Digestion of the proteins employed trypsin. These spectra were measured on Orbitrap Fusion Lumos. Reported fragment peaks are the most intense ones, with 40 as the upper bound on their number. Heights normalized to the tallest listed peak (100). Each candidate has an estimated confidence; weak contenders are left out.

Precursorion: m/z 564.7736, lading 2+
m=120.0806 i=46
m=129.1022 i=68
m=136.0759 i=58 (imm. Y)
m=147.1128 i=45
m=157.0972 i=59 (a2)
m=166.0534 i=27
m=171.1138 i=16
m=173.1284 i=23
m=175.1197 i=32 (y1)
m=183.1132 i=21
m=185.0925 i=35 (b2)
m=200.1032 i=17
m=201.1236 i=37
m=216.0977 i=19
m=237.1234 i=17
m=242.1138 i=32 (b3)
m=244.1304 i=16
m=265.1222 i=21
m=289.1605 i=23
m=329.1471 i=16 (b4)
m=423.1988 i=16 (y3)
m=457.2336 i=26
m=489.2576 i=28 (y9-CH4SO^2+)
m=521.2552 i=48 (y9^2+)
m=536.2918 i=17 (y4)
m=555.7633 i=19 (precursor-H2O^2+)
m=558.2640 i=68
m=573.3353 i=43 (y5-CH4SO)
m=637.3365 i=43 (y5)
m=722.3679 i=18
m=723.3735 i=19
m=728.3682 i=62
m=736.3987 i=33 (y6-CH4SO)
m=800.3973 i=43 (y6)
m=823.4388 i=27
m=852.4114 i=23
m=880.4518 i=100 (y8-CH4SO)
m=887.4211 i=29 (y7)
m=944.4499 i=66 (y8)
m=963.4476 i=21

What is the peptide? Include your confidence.
SPGSYTLTM[Oxidation]R (confidence 0.99)

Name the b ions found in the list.
b2, b3 and b4.

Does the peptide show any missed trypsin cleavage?
Missed sites: 0.

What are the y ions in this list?
y1, y3, y4, y5, y6, y7, y8 and y9.